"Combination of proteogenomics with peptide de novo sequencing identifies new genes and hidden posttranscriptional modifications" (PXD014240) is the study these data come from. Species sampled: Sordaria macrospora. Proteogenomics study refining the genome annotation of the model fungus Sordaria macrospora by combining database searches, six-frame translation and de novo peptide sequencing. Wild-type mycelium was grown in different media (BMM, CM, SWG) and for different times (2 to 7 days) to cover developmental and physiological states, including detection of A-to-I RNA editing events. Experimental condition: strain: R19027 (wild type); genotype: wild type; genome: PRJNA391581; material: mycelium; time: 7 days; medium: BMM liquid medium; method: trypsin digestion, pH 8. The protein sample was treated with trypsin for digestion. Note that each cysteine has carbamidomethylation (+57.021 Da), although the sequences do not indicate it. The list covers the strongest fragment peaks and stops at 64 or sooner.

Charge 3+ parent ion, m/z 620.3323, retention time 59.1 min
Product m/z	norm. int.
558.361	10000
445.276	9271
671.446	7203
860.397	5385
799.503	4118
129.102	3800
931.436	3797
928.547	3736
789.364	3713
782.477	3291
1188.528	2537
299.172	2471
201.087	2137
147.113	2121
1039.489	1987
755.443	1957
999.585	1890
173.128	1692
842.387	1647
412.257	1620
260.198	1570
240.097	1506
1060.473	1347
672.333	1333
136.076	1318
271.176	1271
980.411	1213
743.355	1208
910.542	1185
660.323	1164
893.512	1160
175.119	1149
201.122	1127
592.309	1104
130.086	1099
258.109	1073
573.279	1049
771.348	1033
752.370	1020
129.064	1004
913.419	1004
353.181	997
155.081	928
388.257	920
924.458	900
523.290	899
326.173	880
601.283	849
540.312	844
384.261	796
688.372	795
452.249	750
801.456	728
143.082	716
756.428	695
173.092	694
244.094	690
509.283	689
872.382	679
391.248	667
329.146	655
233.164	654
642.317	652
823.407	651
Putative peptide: STKLDDEAAEQLLGGAIK
How sure: 99%
Mods: none
Precursor error: +3.6 ppm
Intensity explained: 71%
Bond coverage: 11 of 17
Source protein: 3'(2'),5'-bisphosphate nucleotidase (SMACR_00652, A0A8S8ZY43)
Organism: Sordaria macrospora
Matched peaks:
129.102 → y1-H2O
130.086 → y1-NH3
143.082 → int AA
147.113 → y1
173.092 → int EA-CO
201.087 → int EA
240.097 → int EQ-H2O
258.109 → int EQ
260.198 → y2
299.172 → b3-H2O
329.146 → int AEQ
388.257 → y4
412.257 → b4-H2O
445.276 → y5
558.361 → y6
642.317 → b6-H2O
660.323 → b6
671.446 → y7
771.348 → b7-H2O
782.477 → y8-NH3
789.364 → b7
799.503 → y8
842.387 → b8-H2O
860.397 → b8
910.542 → y9-H2O
913.419 → b9-H2O
928.547 → y9
931.436 → b9
999.585 → y10
1060.473 → b10
1188.528 → b11